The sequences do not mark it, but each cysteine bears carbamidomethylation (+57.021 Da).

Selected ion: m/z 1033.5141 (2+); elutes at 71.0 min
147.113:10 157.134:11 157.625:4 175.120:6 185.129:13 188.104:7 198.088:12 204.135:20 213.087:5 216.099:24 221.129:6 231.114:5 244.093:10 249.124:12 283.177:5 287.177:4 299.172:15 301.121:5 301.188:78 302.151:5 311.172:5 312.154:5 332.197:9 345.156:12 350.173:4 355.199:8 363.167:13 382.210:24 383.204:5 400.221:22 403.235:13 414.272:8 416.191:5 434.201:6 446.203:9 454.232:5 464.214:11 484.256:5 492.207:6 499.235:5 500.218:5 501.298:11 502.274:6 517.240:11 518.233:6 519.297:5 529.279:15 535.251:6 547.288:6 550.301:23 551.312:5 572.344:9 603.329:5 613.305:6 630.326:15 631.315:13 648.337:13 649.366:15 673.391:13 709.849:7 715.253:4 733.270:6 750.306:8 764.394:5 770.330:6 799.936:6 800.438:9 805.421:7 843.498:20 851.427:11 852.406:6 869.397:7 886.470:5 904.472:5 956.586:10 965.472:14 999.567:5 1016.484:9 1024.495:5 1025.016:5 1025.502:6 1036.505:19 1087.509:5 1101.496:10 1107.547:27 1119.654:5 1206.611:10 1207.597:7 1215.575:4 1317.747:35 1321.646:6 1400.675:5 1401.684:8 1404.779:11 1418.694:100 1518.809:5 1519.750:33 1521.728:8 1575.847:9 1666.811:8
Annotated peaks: 1418.694 is y14, 1519.750 is y15, 1107.547 is y11, 216.099 is int NT, 382.210 is b4-H2O, 550.301 is y5, 400.221 is b4, 204.135 is y2, 1036.505 is y10, 529.279 is b5-H2O, 630.326 is b6-H2O, 649.366 is y6, 299.172 is b3, 965.472 is y9, 631.315 is b6-NH3, 403.235 is y4, 185.129 is b2, 648.337 is b6, 363.167 is int NTF, 249.124 is int TF, 198.088 is int NT-H2O, 345.156 is int NTF-H2O, 464.214 is int NTFT, 157.134 is a2, 851.427 is y8, 1206.611 is y12, 147.113 is y1, 332.197 is y3, 1401.684 is y14-NH3, 1666.811 is y16, 709.849 is y14^2+, 188.104 is int NT-CO, 1321.646 is y13, 221.129 is int TF-CO, 547.288 is b5, 519.297 is a5, 764.394 is y7, 213.087 is int PD, 312.154 is int PDV, 231.114 is int TF-H2O, 1400.675 is y14-H2O, 454.232 is int PDVAA, 350.173 is int TFT
Hits:
1) AINTFTPDVAANSDVFAQGK | 99%
Modifications: none | Molecular formula: C91H140N24O31 | Monoisotopic mass: 2065.0116 Da | Mass error: +1.0 ppm | Cleavages seen: 18 of 19 | Protein: Pyruvate dehydrogenase (PDH, D8LEK3) | Residues: 286-305 | Species: Ectocarpus siliculosus | Measured neutral mass: 2065.014 Da | Order taken from the database: A1-I2

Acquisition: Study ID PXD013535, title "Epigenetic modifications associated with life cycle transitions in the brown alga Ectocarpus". The analysed material came from Ectocarpus siliculosus. The sample: strain: Ec32; material: histones from isolated nuclei; extract: acid-extracted histones, SDS-PAGE gel band, protease digest. Cleaved with trypsin. Run on Q Exactive HF-X, fragmented with HCD.